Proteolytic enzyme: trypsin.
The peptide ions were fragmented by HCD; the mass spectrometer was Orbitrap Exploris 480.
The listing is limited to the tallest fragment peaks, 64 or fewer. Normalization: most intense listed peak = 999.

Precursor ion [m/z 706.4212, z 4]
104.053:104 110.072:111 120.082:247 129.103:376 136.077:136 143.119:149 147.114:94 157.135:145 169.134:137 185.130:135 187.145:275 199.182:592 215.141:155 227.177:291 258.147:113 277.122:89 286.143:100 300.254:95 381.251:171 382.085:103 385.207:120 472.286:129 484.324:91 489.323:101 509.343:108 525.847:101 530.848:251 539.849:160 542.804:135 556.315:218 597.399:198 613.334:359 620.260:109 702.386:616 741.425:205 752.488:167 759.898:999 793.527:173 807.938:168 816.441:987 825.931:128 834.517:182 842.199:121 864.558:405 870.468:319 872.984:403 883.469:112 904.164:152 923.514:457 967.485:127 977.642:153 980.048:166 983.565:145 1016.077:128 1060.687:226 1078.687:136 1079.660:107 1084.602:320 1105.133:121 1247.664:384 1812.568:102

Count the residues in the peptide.
Residue count: 27.

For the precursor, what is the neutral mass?
2821.656 Da. Working: subtract the proton mass 1.00728 from the m/z, then multiply by 4.

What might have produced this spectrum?
IIEKLPVALTLIDGVYTLEKGPGPTGK
ID confidence: 99%

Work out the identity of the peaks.
129.103 is y1-H2O | 136.077 is Imm-Y | 147.114 is y1 | 157.135 is int(AL-CO) | 185.130 is int(AL) | 187.145 is int(LT-CO) | 199.182 is a2 | 215.141 is int(LT) | 227.177 is b2 | 258.147 is int(EK) | 286.143 is int(IDG) | 381.251 is int(LPVA) | 385.207 is y4-NH3 | 489.323 is b9²⁺ | 530.848 is b10-H2O²⁺ | 539.849 is b10²⁺ | 542.804 is y11²⁺ | 556.315 is y6 | 597.399 is b5 | 613.334 is y7 | 702.386 is y14²⁺ | 741.425 is y8 | 759.898 is y15²⁺ | 793.527 is b7 | 807.938 is y16-NH3²⁺ | 816.441 is y16²⁺ | 864.558 is b8 | 870.468 is y9 | 872.984 is y17²⁺ | 923.514 is y18²⁺ | 977.642 is b9 | 980.048 is y19²⁺ | 983.565 is y10 | 1060.687 is b10-H2O | 1078.687 is b10 | 1084.602 is y11 | 1247.664 is y12

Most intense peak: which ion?
The peak at m/z 759.898 is assigned to y15²⁺, which represents the last 15 residues (DGVYTLEKGPGPTGK), charge 2+.

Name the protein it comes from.
DUF362 domain-containing protein (DEACI_1875, A0A8S0WFN9), residues 191 to 217.

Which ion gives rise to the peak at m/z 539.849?
Identity of m/z 539.849: b10²⁺ - the first 10 residues (IIEKLPVALT), charge 2+.